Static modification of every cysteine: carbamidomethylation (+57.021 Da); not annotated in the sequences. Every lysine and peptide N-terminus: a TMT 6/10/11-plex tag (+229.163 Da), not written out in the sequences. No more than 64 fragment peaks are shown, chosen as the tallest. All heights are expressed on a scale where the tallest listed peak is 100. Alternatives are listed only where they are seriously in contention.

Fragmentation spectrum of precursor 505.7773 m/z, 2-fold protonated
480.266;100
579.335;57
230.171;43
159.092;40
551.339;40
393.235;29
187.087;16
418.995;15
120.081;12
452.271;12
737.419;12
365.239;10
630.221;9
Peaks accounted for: 480.27 (b2) | 579.34 (b3) | 230.17 (intact tag) | 159.09 (imm. W) | 551.34 (a3) | 393.24 (b1) | 452.27 (a2) | 365.24 (a1)
Best match: YSVWIGG
Confidence: medium, 80%

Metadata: The sample comes from Danio rerio. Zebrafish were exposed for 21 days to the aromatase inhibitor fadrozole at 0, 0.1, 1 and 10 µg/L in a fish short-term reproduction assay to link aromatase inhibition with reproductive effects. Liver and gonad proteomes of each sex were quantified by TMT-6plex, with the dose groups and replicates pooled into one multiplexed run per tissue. Conditions of this sample: material: liver; time: 21 days exposure. Enzyme: trypsin. MS instrument: Q Exactive.